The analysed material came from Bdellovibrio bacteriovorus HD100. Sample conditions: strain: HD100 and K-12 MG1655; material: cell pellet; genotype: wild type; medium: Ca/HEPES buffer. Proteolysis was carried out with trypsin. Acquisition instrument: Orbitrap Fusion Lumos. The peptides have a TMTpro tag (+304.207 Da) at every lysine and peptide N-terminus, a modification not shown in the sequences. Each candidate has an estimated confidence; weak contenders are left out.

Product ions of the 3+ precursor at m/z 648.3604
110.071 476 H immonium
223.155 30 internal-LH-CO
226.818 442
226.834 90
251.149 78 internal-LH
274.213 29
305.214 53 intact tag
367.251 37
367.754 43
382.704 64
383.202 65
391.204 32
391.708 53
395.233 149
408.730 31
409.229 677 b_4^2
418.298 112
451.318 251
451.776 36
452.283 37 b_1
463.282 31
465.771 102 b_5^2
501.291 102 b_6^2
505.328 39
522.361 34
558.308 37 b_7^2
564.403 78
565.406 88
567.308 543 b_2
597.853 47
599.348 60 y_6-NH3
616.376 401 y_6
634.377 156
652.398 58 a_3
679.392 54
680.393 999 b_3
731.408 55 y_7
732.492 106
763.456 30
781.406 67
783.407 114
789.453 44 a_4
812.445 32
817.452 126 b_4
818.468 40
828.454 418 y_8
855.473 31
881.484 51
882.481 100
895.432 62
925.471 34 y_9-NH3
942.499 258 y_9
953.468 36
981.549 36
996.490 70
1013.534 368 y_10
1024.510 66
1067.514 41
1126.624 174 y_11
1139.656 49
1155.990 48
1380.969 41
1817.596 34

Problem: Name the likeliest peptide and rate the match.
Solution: FDLHIANPDGTGLLR (confidence 99%)

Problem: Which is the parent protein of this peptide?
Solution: Putative TolB protein (Bd3356, Q6MI23), residues 604 to 618.

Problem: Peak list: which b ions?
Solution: b1, b2, b3, b4, b5, b6 and b7.